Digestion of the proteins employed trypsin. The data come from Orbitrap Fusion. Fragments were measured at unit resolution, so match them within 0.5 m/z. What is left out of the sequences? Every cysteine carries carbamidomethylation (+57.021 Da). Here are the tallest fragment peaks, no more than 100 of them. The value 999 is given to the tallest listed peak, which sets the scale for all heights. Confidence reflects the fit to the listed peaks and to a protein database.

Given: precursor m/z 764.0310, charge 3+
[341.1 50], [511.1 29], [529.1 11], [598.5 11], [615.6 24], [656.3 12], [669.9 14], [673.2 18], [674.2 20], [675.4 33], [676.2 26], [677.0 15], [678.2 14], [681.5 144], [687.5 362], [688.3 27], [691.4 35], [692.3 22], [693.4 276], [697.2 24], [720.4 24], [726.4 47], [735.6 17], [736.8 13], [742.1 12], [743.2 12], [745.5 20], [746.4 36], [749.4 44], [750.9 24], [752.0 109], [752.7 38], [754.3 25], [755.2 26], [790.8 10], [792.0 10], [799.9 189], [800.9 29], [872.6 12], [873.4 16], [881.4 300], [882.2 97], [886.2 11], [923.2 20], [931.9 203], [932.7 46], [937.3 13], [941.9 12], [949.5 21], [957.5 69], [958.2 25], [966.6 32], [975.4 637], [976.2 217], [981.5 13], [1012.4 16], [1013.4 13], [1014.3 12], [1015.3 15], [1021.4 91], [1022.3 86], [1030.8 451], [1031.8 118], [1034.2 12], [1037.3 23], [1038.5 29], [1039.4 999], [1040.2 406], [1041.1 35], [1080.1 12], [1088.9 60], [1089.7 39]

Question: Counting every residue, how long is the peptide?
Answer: Residues: 19.

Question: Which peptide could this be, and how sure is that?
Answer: IVQSTYTDWYFNVTNSSHK (confident, 99%)

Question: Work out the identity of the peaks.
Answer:
1039.4,y17^2
975.4,y16^2
881.4,y14^2
693.4,y17^3
931.9,y15^2
799.9,y13^2
341.1,b3
749.4,y12^2

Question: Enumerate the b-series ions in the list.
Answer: b3.

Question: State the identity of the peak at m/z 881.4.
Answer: The ion observed at m/z 881.4 is y14^2. It represents the last 14 residues (YTDWYFNVTNSSHK), charge 2+.